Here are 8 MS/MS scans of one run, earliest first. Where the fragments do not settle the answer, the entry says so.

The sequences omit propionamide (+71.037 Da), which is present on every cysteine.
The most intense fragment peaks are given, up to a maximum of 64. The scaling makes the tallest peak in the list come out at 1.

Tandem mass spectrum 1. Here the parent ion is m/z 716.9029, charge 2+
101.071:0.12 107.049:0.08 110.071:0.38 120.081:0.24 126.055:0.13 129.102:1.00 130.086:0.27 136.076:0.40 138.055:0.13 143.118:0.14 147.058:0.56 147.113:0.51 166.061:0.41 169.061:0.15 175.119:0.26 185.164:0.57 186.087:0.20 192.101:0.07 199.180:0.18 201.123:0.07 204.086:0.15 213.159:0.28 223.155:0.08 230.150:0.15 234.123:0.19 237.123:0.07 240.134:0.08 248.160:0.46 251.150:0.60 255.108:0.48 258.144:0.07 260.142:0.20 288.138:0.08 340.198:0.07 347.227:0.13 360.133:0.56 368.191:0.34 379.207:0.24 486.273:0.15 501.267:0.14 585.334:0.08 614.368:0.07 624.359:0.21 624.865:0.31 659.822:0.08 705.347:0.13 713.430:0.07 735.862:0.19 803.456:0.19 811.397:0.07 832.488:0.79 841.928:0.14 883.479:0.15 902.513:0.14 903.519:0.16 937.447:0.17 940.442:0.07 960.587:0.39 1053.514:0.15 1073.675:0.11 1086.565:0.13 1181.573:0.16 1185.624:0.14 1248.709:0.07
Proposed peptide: GQCIKPLFGAVTK
Estimated confidence: 99%
Calculated monoisotopic mass: 1431.7908 Da | Order not fixed by the main ion series: G1-Q2, P6-A10
Peak annotations:
101.071:0.12 [immonium Q] 107.049:0.08 [?] 110.071:0.38 [?] 120.081:0.24 [immonium F] 126.055:0.13 [?] 129.102:1.00 [y1-18] 130.086:0.27 [y1-17] 136.076:0.40 [?] 138.055:0.13 [?] 143.118:0.14 [?] 147.058:0.56 [?] 147.113:0.51 [y1] 166.061:0.41 [?] 169.061:0.15 [b2-17] 175.119:0.26 [?] 185.164:0.57 [?] 186.087:0.20 [b2] 192.101:0.07 [?] 199.180:0.18 [?] 201.123:0.07 [?] 204.086:0.15 [?] 213.159:0.28 [?] 223.155:0.08 [?] 230.150:0.15 [y2-18] 234.123:0.19 [?] 237.123:0.07 [?] 240.134:0.08 [?] 248.160:0.46 [y2] 251.150:0.60 [?] 255.108:0.48 [?] 258.144:0.07 [?] 260.142:0.20 [?] 288.138:0.08 [?] 340.198:0.07 [?] 347.227:0.13 [y3] 360.133:0.56 [b3] 368.191:0.34 [?] 379.207:0.24 [?] 486.273:0.15 [int. PLFGA] 501.267:0.14 [?] 585.334:0.08 [int. PLFGAV] 614.368:0.07 [?] 624.359:0.21 [y11^2] 624.865:0.31 [y11^2 13C] 659.822:0.08 [?] 705.347:0.13 [?] 713.430:0.07 [?] 735.862:0.19 [?] 803.456:0.19 [?] 811.397:0.07 [?] 832.488:0.79 [y8] 841.928:0.14 [?] 883.479:0.15 [?] 902.513:0.14 [?] 903.519:0.16 [?] 937.447:0.17 [?] 940.442:0.07 [?] 960.587:0.39 [y9] 1053.514:0.15 [?] 1073.675:0.11 [y10] 1086.565:0.13 [b10] 1181.573:0.16 [?] 1185.624:0.14 [?] 1248.709:0.07 [?]

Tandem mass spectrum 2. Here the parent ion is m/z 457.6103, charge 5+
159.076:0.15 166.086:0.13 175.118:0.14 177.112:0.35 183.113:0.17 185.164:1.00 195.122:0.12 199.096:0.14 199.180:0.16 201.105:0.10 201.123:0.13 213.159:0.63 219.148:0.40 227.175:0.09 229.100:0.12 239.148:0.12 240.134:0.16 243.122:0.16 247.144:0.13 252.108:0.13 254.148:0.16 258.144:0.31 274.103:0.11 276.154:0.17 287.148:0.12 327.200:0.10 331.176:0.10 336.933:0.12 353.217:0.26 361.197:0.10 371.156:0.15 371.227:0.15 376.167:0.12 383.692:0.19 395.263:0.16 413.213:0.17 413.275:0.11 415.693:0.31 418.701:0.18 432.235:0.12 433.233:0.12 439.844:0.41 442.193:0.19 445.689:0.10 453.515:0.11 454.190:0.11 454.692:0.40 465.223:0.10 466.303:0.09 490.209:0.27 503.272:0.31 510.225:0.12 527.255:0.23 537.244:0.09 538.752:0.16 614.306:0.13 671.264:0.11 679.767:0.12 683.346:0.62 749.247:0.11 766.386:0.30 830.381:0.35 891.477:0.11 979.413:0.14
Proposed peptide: none found

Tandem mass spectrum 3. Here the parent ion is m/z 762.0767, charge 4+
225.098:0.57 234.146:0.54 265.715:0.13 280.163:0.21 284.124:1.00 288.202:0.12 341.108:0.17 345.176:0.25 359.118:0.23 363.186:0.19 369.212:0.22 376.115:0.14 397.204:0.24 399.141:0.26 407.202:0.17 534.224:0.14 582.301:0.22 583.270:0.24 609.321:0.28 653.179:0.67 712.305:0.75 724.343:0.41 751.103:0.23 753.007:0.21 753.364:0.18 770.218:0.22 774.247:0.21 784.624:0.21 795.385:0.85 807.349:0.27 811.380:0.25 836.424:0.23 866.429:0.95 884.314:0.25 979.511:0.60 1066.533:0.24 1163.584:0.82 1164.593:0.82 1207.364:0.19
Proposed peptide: none found

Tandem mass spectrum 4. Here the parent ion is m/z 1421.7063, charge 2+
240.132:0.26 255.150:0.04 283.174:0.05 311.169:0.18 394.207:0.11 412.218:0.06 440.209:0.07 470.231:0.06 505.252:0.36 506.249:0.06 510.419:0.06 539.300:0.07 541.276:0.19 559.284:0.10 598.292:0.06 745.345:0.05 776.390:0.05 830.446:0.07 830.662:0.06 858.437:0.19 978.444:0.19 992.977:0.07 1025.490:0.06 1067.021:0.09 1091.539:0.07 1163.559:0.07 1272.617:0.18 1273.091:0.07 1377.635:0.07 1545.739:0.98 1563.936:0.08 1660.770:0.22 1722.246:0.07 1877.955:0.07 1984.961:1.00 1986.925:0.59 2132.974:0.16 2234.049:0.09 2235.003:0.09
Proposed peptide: WLPAAATFPVQDPASGAALGMVADCGVR
Estimated confidence: 90%
Calculated monoisotopic mass: 2841.3942 Da | Order not fixed by the main ion series: W1-A5, A6-F8, P9-Q11, P13-A14, S15-A18, G20-D24, C25-R28
Peak annotations:
240.132:0.26 [int. PAA] 255.150:0.04 [?] 283.174:0.05 [?] 311.169:0.18 [int. PAAA] 394.207:0.11 [?] 412.218:0.06 [int. PAAAT] 440.209:0.07 [int. PVQD] 470.231:0.06 [?] 505.252:0.36 [y4] 506.249:0.06 [?] 510.419:0.06 [?] 539.300:0.07 [b5] 541.276:0.19 [?] 559.284:0.10 [int. PAAATF] 598.292:0.06 [?] 745.345:0.05 [?] 776.390:0.05 [?] 830.446:0.07 [a8] 830.662:0.06 [?] 858.437:0.19 [b8] 978.444:0.19 [y9] 992.977:0.07 [y20^2] 1025.490:0.06 [?] 1067.021:0.09 [?] 1091.539:0.07 [y10] 1163.559:0.07 [?] 1272.617:0.18 [y13-18] 1273.091:0.07 [?] 1377.635:0.07 [y14] 1545.739:0.98 [y16] 1563.936:0.08 [?] 1660.770:0.22 [y17] 1722.246:0.07 [?] 1877.955:0.07 [?] 1984.961:1.00 [y20] 1986.925:0.59 [?] 2132.974:0.16 [?] 2234.049:0.09 [?] 2235.003:0.09 [?]

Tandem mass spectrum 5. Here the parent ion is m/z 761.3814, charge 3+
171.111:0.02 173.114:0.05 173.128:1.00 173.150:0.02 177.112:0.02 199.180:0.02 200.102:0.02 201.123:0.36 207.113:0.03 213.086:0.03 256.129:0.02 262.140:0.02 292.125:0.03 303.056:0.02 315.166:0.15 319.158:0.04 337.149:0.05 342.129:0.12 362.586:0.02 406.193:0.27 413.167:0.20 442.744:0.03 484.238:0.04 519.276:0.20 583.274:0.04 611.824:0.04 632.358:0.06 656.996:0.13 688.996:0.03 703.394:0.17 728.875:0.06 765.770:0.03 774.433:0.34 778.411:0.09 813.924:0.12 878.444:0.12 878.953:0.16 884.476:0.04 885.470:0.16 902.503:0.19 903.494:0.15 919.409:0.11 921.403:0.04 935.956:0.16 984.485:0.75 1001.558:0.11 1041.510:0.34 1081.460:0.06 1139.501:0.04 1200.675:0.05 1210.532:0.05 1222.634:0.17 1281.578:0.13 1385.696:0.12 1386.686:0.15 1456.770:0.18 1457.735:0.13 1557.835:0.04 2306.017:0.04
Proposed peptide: unassigned

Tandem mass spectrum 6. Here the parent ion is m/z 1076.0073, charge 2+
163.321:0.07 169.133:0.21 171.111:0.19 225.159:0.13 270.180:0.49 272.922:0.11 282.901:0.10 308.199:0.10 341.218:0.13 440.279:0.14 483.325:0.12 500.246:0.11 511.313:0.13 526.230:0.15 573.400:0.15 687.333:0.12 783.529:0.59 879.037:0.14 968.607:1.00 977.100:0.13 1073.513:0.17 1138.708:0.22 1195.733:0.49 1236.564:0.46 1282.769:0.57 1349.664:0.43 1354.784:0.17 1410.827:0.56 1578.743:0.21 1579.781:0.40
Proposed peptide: unknown

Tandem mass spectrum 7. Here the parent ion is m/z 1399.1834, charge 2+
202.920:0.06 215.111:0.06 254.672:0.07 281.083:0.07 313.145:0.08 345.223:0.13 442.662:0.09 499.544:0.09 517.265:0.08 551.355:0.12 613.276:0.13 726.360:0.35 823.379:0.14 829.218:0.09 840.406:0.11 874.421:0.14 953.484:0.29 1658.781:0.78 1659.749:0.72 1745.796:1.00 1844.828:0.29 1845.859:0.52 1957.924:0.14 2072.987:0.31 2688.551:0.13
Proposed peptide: ASEDPLLNLVSPLGCEVDVEEGDLGR
Estimated confidence: 90%
Calculated monoisotopic mass: 2796.3488 Da | Order not fixed by the main ion series: A1-L6, P12-D18, V19-E21, G22-D23, L24-R26
Peak annotations:
202.920:0.06 [?] 215.111:0.06 [y2-17] 254.672:0.07 [?] 281.083:0.07 [?] 313.145:0.08 [?] 345.223:0.13 [y3] 442.662:0.09 [?] 499.544:0.09 [?] 517.265:0.08 [y5] 551.355:0.12 [int. PLLNL] 613.276:0.13 [b6] 726.360:0.35 [b7] 823.379:0.14 [b8-17] 829.218:0.09 [?] 840.406:0.11 [b8] 874.421:0.14 [y8] 953.484:0.29 [b9] 1658.781:0.78 [y15] 1659.749:0.72 [?] 1745.796:1.00 [y16] 1844.828:0.29 [y17] 1845.859:0.52 [?] 1957.924:0.14 [y18] 2072.987:0.31 [?] 2688.551:0.13 [?]

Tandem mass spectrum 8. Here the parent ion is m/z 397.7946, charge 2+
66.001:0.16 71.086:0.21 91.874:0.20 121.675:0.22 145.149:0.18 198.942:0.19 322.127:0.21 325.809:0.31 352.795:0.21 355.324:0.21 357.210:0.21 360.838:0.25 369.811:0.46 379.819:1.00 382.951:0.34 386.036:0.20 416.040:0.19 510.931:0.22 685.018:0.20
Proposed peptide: none found

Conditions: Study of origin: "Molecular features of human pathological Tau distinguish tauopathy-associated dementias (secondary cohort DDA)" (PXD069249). The sample derives from Homo sapiens. Brain homogenised, sarkosyl-insoluble fraction isolated, FASP digestion with trypsin, C18 desalting; nanoLC (120 min gradient, C18) on Q Exactive, label-free DDA with HCD. The peptides come from proteins digested with trypsin. Peptides were fragmented with HCD and the spectra were recorded on Q Exactive HF.